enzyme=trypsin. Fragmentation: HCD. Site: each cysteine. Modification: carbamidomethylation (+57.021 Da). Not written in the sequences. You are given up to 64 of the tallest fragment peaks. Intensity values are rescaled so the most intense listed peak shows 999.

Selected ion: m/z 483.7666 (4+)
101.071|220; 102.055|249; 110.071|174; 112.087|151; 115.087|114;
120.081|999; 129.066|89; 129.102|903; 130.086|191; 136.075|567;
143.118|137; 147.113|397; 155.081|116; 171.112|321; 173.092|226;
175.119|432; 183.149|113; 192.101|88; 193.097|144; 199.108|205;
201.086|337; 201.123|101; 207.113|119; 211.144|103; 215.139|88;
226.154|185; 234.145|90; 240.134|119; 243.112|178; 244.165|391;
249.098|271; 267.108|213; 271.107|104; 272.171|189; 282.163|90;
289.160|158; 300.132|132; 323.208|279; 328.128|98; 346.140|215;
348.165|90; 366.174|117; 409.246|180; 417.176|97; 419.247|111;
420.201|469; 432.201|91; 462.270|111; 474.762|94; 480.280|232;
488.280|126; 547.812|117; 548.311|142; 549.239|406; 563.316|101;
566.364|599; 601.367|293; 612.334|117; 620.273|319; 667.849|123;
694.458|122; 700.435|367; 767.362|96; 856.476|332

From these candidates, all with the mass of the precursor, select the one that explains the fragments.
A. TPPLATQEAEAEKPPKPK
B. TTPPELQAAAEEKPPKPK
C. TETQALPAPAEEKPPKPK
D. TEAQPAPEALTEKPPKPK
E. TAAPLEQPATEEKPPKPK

A
Ion matches (b and y): 9 for A, 5 for B, 4 for C, 4 for D and 5 for E.

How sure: high, 99%
What each peak is: 129.102 = y1-H2O+ | 566.364 = y5+ | 147.113 = y1+ | 244.165 = y2+ | 171.112 = a2+ | 323.208 = int(KPP) | 102.055 = Imm-E | 480.280 = b5+ | 101.071 = Imm-Q | 199.108 = b2+ | 130.086 = y1-NH3+ | 226.154 = y2-H2O+ | 409.246 = b4+ | 548.311 = y10++ isotope | 667.849 = y12-NH3++ | 694.458 = y6+ | 547.812 = y10++ | 612.334 = y11++ | 462.270 = b5-H2O+ | 563.316 = b6-H2O+